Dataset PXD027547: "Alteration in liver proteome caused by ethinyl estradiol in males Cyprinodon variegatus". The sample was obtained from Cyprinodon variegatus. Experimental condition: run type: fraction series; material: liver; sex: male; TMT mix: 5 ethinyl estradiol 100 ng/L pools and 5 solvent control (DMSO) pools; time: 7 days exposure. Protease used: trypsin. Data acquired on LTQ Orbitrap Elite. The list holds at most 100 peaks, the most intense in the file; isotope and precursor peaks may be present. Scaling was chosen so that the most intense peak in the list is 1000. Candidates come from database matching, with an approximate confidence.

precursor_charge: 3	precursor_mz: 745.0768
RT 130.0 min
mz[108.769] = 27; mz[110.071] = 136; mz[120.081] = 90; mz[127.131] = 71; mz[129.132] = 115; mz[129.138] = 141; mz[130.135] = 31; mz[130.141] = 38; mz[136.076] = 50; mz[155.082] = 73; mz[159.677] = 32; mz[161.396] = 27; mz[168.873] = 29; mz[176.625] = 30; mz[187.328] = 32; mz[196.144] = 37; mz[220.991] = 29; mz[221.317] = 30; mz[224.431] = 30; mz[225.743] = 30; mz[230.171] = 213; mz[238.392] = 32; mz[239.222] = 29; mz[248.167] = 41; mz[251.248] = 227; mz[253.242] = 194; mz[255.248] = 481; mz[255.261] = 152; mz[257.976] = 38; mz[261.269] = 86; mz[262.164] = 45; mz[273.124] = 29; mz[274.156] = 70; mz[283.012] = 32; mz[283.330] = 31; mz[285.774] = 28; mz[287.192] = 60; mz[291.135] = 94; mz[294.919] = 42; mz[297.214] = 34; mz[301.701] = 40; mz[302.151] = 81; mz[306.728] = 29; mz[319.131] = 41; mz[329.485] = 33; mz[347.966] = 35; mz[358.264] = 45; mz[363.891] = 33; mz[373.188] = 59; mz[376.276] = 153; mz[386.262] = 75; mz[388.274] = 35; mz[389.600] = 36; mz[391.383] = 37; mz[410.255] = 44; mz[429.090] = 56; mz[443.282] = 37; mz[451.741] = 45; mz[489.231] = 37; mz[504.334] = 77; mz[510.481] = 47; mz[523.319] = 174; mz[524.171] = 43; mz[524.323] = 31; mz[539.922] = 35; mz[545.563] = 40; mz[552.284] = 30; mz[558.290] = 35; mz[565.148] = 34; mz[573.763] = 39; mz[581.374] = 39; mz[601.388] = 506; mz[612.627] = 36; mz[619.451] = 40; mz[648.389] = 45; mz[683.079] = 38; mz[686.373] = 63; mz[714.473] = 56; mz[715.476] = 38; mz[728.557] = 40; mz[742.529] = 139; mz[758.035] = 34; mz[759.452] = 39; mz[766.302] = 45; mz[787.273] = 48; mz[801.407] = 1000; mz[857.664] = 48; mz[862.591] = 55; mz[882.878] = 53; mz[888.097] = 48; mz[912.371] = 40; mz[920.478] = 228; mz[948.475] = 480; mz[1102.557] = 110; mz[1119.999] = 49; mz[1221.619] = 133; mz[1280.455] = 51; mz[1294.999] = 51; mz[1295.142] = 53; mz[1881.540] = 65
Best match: (+229.16)-GVHYDFPGFAAQLPQK(+229.16) (firm, 99%)
Chemical formula: C100[13C]8H159N23[15N]2O26 | Precursor error: -0.5 ppm | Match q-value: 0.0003 | Organism: Cyprinodon variegatus | Precursor neutral mass: 2232.209 Da | Residues whose order the peaks leave open: P7-G8, F9-Q12
Ion assignments:
110.071 → imm. H
120.081 → imm. F
127.131 → tag reporter
129.132 → tag reporter
129.138 → tag reporter
130.135 → tag reporter
130.141 → tag reporter
136.076 → imm. Y
155.082 → PG internal
230.171 → tag ion
262.164 → b3^2
287.192 → b1
302.151 → FPG internal
358.264 → a2
373.188 → PGFA internal
376.276 → y1
386.262 → b2
504.334 → y2
523.319 → b3
524.323 → b3 M+1
601.388 → y3
686.373 → b4
714.473 → y4
715.476 → y4 M+1
801.407 → b5
920.478 → b15-18^2
948.475 → b6
1102.557 → b8